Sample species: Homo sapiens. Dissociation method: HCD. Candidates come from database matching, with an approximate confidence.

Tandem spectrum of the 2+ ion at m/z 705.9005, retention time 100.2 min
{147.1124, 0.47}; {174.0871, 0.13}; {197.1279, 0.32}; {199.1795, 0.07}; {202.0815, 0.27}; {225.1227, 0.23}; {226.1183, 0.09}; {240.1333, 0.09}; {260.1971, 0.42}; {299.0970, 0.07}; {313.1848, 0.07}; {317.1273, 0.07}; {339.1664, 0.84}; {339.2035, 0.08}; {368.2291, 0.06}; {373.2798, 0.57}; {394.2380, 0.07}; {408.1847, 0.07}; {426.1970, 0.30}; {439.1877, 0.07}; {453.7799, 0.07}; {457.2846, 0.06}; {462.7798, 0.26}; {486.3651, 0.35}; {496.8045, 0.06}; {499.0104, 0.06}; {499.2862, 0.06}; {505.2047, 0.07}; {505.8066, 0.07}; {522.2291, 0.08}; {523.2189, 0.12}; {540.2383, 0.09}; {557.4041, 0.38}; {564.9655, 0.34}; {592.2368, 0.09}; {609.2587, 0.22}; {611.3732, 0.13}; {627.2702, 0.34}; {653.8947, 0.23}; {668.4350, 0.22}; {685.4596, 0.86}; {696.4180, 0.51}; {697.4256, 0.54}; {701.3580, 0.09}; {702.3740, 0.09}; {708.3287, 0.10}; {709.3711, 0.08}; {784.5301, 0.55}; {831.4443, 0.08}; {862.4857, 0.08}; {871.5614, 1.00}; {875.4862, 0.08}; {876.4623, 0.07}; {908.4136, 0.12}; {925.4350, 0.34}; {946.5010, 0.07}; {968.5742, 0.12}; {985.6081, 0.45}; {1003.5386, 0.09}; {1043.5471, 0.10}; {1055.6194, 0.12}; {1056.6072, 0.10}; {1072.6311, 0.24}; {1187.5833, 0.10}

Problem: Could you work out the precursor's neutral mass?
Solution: 1409.786 Da, where the mass equals 2 times (m/z − 1.00728).

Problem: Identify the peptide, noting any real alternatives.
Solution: [Gln->pyro-Glu]-QLNSNSVQALLLK (high)

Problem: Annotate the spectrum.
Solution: 147.1124 y1; 174.0871 int NS-CO; 197.1279 a2; 202.0815 int NS; 225.1227 b2; 260.1971 y2; 313.1848 int QAL; 339.1664 b3; 373.2798 y3; 408.1847 b4-H2O; 426.1970 b4; 486.3651 y4; 522.2291 b5-H2O; 523.2189 b5-NH3; 540.2383 b5; 557.4041 y5; 609.2587 b6-H2O; 627.2702 b6; 668.4350 y6-NH3; 685.4596 y6; 708.3287 b7-H2O; 784.5301 y7; 871.5614 y8; 908.4136 b9-NH3; 925.4350 b9; 968.5742 y9-NH3; 985.6081 y9; 1055.6194 y10-NH3; 1072.6311 y10